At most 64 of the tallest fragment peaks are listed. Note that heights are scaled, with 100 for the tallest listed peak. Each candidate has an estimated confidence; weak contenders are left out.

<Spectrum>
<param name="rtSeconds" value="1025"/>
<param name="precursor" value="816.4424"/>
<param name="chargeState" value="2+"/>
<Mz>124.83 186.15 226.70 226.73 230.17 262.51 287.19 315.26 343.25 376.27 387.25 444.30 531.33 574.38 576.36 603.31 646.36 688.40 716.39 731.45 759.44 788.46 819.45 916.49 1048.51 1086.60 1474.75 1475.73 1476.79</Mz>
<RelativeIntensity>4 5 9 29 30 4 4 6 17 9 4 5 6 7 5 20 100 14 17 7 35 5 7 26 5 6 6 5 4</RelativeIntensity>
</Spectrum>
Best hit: [TMT6plex]-GQMGLPGGEAEK[TMT6plex] (confidence 99%)
PTMs: a TMT 6/10/11-plex tag on the N-terminus and a TMT 6/10/11-plex tag on K12
Chemical formula: C64[13C]8H120N16[15N]2O22S
Calculated mass: 1630.8754 Da
Bond coverage: 7 of 11
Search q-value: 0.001
Precursor neutral mass: 1630.870 Da
Order not shown by the fragments: Q2-M3, G7-E9, A10-E11
Explained peaks: 376.27 [y1 +K[TMT6plex]], 576.36 [y3 +AE], 819.45 [y6 +GGE], 916.49 [y7 +P], 1086.60 [y9 +GL], 287.19 [b1 +[TMT6plex]-G], 603.31 [b4 +QMG], 716.39 [b5 +L], 387.25 [a2], 688.40 [a5], 230.17 [whole tag]

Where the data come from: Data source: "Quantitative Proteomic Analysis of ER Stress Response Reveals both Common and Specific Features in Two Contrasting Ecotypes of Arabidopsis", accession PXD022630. The sample originates from Arabidopsis thaliana. Sample conditions: material: whole seedlings. Digest: trypsin. Spectra were acquired by HCD fragmentation; the instrument was Q Exactive.